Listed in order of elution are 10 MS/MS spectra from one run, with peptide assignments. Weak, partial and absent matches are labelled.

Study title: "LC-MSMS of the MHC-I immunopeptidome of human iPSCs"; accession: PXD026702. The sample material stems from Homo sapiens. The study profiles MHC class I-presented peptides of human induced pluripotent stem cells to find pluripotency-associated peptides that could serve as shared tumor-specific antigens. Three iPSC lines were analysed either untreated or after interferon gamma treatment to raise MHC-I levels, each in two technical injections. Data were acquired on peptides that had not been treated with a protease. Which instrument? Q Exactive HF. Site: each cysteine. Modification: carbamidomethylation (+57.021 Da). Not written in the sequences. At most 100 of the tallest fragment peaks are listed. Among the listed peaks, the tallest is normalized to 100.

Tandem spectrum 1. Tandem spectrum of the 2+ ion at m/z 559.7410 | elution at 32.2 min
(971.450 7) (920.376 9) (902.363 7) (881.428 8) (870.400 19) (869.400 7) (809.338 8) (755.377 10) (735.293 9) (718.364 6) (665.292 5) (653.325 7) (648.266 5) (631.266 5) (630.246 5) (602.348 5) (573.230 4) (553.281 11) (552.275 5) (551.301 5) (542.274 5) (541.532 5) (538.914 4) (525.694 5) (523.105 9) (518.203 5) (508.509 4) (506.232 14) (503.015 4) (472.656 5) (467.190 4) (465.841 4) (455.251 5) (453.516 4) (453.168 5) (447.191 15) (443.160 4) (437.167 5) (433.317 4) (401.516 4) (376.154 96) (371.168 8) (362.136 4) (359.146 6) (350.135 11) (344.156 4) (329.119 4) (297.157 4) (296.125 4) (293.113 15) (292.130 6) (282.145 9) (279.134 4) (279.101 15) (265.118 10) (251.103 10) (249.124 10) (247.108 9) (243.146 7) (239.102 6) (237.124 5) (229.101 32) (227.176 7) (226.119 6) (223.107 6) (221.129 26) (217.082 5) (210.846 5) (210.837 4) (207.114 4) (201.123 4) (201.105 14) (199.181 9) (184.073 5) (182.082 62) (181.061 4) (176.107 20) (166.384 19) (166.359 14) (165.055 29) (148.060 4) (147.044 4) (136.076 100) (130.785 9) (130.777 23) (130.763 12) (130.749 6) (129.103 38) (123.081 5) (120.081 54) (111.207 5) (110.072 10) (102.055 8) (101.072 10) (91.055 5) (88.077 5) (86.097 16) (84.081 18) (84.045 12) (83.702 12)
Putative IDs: no confident match
Observed mass: 1117.467 Da

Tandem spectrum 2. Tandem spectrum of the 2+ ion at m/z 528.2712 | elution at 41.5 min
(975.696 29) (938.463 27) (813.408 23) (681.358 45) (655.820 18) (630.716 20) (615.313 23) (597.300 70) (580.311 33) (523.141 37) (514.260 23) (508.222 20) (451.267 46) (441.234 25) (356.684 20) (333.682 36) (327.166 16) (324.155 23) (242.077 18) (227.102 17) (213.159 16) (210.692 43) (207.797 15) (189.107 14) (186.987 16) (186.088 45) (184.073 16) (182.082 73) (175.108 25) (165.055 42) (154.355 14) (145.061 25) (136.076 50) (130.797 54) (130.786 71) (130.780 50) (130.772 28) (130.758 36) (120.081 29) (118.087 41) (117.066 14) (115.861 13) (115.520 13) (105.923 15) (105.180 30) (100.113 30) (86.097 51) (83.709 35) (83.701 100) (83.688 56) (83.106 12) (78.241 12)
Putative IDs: {"ELDRTPPEV": "85%"}
PTMs: none; Calculated monoisotopic mass: 1054.5295 Da; Protein match: Splicing factor 3B subunit 3 (SF3B3, Q15393); Observed mass: 1054.528 Da
Marked peaks: 118.087 y1, 441.234 y4, 813.408 y7, 514.260 b4, 615.313 b5, 356.684 b6++, 938.463 b8, 681.358 y6-NH3, 597.300 b5-H2O, 324.155 int(PPE), 86.097 imm L/I

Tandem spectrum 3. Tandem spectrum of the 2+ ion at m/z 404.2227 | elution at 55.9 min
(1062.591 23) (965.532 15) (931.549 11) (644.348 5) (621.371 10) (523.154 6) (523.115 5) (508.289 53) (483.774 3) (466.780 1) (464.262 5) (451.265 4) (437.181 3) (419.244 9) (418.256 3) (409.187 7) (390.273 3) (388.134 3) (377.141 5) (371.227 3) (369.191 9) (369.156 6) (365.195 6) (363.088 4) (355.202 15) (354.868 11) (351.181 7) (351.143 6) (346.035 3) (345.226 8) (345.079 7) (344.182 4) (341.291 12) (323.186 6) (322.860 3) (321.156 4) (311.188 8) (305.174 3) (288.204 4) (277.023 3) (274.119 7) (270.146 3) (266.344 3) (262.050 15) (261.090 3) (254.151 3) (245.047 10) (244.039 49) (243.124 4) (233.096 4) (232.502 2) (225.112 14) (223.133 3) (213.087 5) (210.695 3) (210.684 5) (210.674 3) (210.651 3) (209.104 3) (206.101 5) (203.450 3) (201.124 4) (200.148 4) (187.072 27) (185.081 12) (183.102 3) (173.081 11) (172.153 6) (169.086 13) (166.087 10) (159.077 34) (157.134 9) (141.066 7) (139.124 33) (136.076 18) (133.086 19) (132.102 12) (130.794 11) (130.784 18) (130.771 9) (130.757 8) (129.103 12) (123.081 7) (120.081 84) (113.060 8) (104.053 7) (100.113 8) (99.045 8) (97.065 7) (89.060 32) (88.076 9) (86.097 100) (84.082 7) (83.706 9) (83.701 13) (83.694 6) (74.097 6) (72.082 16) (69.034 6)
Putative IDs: not identified
Observed mass: 806.431 Da

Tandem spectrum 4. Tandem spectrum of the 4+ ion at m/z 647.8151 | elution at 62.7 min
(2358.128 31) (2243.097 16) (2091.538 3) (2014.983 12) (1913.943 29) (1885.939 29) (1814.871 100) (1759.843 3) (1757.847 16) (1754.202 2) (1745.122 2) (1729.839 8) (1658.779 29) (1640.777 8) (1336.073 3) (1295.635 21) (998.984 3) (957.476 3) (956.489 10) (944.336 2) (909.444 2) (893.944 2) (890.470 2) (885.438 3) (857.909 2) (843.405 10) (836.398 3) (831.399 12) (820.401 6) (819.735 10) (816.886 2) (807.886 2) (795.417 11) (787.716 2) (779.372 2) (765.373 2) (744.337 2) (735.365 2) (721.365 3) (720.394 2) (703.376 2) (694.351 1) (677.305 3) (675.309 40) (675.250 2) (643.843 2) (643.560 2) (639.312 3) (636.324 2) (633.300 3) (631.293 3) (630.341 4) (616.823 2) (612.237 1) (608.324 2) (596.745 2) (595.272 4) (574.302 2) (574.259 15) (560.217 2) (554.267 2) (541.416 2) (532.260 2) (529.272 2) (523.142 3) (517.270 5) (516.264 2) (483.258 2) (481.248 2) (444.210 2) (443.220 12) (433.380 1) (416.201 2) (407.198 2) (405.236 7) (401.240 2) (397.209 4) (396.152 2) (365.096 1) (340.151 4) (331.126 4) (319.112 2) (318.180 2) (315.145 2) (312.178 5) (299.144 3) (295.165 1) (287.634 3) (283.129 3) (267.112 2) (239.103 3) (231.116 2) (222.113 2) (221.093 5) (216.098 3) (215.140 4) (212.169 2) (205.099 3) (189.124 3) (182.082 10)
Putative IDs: no confident match
Observed mass: 2587.231 Da

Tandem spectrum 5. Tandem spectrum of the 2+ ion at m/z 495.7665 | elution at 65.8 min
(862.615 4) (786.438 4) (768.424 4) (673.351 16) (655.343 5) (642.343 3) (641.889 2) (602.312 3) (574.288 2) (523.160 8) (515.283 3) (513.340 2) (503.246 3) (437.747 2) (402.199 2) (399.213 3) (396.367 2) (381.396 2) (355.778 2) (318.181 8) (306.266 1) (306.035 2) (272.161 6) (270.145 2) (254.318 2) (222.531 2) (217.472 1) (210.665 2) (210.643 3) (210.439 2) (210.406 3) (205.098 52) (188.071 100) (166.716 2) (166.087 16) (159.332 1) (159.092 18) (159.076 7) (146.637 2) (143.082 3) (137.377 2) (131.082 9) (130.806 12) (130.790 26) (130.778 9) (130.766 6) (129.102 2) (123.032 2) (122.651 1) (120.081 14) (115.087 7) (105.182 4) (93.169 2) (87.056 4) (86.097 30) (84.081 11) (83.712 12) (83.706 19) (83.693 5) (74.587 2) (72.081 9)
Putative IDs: {"SADKTVALW": "95%"}
PTMs: none; Calculated monoisotopic mass: 989.5182 Da; Observed mass: 989.518 Da
Marked peaks: 205.098 y1, 318.181 y2, 159.076 b2, 402.199 b4, 503.246 b5, 602.312 b6, 673.351 b7, 786.438 b8, 655.343 b7-H2O, 768.424 b8-H2O, 131.082 a2, 272.161 int(TVA), 72.081 imm V, 84.081 imm K-NH3, 86.097 imm L/I, 159.092 imm W

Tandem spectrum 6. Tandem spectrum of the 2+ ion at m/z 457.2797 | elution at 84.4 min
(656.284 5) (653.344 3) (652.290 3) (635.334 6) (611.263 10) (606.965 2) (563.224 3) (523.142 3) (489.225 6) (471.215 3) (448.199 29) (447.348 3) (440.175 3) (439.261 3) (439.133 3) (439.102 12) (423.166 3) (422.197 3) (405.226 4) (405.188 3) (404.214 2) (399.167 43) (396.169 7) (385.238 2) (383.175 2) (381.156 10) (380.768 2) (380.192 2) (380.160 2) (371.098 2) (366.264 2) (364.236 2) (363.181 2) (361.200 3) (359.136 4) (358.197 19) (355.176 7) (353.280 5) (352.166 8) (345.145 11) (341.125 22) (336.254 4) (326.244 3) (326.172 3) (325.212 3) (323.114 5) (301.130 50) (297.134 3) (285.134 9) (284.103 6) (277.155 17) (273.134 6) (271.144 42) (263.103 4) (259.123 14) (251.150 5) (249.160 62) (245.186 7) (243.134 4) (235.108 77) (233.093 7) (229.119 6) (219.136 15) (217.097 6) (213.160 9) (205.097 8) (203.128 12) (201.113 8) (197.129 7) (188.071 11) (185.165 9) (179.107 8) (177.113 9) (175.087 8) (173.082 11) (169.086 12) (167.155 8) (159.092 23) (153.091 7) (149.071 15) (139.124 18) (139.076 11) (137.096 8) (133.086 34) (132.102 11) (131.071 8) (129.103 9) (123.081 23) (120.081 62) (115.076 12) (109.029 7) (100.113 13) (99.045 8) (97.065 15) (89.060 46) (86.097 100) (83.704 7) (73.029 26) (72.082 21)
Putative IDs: not identified
Observed mass: 912.545 Da

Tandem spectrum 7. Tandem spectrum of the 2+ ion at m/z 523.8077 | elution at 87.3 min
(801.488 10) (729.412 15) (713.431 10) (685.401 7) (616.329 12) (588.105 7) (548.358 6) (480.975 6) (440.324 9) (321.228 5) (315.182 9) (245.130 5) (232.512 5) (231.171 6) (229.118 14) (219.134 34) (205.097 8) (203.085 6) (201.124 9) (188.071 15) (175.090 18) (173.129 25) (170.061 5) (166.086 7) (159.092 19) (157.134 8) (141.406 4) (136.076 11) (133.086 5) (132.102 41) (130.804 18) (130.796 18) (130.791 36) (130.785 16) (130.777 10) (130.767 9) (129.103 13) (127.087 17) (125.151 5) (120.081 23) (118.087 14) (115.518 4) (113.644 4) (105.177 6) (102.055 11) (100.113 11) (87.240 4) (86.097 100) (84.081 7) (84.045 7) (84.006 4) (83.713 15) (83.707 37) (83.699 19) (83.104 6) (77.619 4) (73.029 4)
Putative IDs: no peptide assigned
Observed mass: 1045.601 Da

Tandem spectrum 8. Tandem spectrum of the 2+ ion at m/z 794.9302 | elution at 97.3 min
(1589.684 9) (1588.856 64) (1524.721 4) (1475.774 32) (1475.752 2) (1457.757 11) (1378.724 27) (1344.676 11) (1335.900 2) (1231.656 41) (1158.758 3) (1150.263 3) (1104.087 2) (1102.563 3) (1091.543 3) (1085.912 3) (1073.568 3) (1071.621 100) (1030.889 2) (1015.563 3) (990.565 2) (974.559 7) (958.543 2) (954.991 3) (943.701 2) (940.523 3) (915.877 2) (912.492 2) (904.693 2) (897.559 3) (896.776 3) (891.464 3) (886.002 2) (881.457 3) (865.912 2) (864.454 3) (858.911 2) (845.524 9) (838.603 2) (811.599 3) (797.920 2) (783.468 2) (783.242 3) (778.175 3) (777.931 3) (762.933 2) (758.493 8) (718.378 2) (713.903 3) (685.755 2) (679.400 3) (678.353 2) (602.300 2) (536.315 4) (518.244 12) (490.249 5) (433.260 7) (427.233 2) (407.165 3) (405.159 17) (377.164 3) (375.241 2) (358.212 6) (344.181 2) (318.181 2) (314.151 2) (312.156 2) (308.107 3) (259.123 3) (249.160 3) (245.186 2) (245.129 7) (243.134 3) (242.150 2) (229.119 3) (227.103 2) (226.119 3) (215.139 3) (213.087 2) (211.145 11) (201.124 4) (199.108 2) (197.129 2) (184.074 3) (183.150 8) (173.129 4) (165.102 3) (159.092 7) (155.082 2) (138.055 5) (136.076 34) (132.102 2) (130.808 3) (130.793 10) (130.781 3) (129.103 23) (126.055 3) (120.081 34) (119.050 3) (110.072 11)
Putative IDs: {"LPFCPESPRFLLI": "98%"}
PTMs: only the fixed ones; Calculated monoisotopic mass: 1587.8483 Da; Observed mass: 1587.846 Da
Marked peaks: 132.102 y1, 245.186 y2, 758.493 y6, 845.524 y7, 974.559 y8, 1071.621 y9, 536.315 y9++, 1231.656 y10, 1378.724 y11, 1475.774 y12, 211.145 b2, 358.212 b3, 518.244 b4, 1344.676 b11, 1457.757 b12, 183.150 a2, 490.249 a4, 1588.856 precursor, 199.108 int(PE-CO), 227.103 int(PE), 245.129 int(PF), 308.107 int(FC), 405.159 int(PFC), 120.081 imm F

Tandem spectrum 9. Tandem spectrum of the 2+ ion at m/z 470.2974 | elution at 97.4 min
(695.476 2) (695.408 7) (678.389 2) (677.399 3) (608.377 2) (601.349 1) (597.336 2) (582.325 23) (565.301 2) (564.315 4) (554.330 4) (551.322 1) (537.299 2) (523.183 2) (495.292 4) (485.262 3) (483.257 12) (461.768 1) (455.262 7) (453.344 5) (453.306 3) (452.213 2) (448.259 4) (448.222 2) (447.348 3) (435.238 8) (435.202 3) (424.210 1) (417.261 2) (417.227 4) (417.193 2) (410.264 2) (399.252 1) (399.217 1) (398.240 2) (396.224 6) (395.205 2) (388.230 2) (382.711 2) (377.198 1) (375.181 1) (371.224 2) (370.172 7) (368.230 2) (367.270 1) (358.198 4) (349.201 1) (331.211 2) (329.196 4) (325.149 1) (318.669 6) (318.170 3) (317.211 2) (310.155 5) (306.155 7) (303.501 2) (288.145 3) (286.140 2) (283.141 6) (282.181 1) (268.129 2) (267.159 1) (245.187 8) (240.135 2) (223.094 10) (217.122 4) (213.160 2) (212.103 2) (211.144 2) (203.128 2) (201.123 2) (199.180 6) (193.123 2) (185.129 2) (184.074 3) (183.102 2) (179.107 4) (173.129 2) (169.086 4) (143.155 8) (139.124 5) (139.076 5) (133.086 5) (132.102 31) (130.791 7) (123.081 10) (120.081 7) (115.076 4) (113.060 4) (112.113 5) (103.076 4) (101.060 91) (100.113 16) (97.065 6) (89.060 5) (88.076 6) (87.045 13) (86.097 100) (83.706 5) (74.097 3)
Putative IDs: {"LPANSVLLI": "85%", "GPQSLVILL": "10%"}
More than one sequence is compatible with the scan.
PTMs: none; Calculated monoisotopic mass: 938.5801 Da; Protein match: Protein SCAI (SCAI, Q8N9R8); Observed mass: 938.580 Da
Marked peaks, taking the likeliest candidate: 132.102 y1, 245.187 y2, 211.144 b2, 282.181 b3, 396.224 b4, 483.257 b5, 582.325 b6, 695.408 b7, 564.315 b6-H2O, 565.301 b6-NH3, 677.399 b7-H2O, 678.389 b7-NH3, 368.230 a4, 455.262 a5, 554.330 a6, 283.141 int(PAN), 370.172 int(PANS), 86.097 imm L/I

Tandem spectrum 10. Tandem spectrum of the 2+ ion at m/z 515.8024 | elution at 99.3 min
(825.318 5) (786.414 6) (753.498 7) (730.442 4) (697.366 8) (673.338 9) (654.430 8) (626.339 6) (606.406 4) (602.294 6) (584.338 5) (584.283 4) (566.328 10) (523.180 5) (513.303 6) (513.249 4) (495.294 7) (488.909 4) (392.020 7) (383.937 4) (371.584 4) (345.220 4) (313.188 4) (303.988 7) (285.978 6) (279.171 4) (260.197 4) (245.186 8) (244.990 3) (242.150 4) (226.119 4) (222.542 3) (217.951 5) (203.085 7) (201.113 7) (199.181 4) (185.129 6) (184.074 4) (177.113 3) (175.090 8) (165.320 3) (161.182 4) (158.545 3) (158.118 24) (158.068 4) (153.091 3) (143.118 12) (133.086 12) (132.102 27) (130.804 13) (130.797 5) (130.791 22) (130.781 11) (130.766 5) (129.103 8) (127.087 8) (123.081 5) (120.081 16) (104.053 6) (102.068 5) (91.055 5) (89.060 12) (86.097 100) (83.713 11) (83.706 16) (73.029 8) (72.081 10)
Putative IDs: {"LAQLSCLIL": "85%"}
PTMs: only the fixed ones; Calculated monoisotopic mass: 1029.5893 Da; Protein match: Ferroportin (SLC40A1, Q9NP59); Observed mass: 1029.590 Da
Marked peaks: 132.102 y1, 245.186 y2, 185.129 b2, 313.188 b3, 513.303 b5, 673.338 b6, 786.414 b7, 495.294 b5-H2O, 86.097 imm L/I